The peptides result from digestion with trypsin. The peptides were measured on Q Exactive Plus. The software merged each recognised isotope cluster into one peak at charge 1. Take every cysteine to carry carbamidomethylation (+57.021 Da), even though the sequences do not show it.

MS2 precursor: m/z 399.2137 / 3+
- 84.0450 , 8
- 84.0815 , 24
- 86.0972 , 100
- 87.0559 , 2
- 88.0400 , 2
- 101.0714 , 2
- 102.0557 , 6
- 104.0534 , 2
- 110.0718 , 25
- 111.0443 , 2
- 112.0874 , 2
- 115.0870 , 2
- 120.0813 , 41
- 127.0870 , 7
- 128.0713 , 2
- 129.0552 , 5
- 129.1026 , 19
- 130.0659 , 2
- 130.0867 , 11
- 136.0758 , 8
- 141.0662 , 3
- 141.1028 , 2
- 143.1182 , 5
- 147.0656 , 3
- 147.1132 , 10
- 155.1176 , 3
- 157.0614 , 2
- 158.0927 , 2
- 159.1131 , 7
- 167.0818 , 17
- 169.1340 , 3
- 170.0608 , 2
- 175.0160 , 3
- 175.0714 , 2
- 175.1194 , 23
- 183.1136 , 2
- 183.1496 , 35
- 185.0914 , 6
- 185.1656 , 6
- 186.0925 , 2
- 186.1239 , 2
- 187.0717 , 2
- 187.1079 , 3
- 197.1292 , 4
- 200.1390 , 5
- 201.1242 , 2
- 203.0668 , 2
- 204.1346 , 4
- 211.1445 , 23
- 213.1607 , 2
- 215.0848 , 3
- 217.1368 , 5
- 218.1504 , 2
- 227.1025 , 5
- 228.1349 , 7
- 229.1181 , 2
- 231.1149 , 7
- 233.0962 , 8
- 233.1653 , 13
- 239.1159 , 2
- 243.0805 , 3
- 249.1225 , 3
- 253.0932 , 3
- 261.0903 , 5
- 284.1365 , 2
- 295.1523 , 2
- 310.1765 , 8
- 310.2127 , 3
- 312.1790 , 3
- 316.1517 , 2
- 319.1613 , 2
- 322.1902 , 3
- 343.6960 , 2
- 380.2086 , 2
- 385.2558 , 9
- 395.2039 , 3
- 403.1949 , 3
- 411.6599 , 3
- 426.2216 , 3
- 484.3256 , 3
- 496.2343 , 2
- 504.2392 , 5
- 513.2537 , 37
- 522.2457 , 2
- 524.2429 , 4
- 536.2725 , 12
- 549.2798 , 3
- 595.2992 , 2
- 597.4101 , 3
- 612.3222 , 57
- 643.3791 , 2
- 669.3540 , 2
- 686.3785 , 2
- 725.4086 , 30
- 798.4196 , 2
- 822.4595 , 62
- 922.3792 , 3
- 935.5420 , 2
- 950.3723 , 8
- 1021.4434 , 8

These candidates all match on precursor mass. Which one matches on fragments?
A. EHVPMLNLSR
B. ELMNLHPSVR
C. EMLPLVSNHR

The answer is C, EMLPLVSNHR. Tally of matched b and y ions: 1 for A, 2 for B and 9 for C.

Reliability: 99%
Matched peaks: 86.0972 = imm(L/I), 822.4595 = y7, 612.3222 = y5, 513.2537 = y4, 183.1496 = internal LP-CO, 725.4086 = y6, 110.0718 = imm(H), 211.1445 = internal LP, 175.1194 = y1, 233.0962 = a2, 84.0450 = imm(E-H2O), 159.1131 = internal VS-CO, 185.1656 = internal LV-CO, 102.0557 = a1, 261.0903 = b2, 312.1790 = y2, 426.2216 = y3, 187.1079 = internal VS, 310.2127 = internal PLV, 243.0805 = b2-H2O, 935.5420 = y8, 112.0874 = imm(R-NH3), 158.0927 = y1-NH3, 104.0534 = imm(M), 213.1607 = internal LV, 87.0559 = imm(N), 295.1523 = y2-NH3, 595.2992 = y5-NH3